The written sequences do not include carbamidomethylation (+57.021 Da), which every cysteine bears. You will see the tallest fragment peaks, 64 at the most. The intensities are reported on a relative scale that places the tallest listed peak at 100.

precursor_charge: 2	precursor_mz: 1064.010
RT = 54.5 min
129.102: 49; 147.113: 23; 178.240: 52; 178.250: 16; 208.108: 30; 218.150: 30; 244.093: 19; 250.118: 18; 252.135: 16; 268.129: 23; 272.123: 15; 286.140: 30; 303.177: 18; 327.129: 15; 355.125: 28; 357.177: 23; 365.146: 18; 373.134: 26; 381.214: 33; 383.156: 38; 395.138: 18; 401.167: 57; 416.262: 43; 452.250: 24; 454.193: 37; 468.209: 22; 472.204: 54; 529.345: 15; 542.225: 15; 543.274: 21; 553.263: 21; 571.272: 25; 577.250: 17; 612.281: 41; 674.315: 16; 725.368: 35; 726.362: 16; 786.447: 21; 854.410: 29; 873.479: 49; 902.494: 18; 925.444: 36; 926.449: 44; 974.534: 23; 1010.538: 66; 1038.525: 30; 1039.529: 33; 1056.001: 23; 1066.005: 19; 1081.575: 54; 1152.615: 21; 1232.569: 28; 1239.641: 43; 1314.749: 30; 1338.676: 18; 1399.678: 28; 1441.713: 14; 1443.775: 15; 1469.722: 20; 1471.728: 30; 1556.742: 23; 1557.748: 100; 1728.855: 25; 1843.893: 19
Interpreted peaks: 147.113 y(1) +K, 218.150 y(2) +A, 381.214 y(3) +Y, 452.250 y(4) +A, 612.281 y(5) +C, 725.368 y(6) +I, 854.410 y(7) +E, 925.444 y(8) +A, 1038.525 y(9) +L, 1469.722 y(13), 1556.742 y(14) +S, 286.140 b(2) +[Acetyl]-DK, 401.167 b(3) +D, 472.204 b(4) +A, 571.272 b(5) +V, 129.102 y(1)-H2O, 726.362 y(13)-H2O^2, 268.129 b(2)-H2O, 383.156 b(3)-H2O, 454.193 b(4)-H2O, 553.263 b(5)-H2O, 543.274 a(5), 395.138 int(CAY), 1039.529 y(9) M+1
Possible identities: {"[Acetyl]-DKDAVSACSLLAEICAYAK": "50%", "DK[Acetyl]DAVSACSLLAEICAYAK": "30%"}
The fragments leave the site open.

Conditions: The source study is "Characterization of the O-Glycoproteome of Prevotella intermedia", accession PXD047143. Material from Prevotella intermedia ATCC 25611 = DSM 20706 was analysed. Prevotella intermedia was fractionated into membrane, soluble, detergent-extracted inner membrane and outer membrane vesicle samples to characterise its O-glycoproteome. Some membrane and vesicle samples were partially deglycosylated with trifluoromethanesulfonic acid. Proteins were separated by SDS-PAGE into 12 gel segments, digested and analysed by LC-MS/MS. Recorded for this sample: strain: ATCC 25611. The proteins underwent trypsin digestion. Fragmentation was carried out by HCD, with Orbitrap Fusion Lumos as the instrument.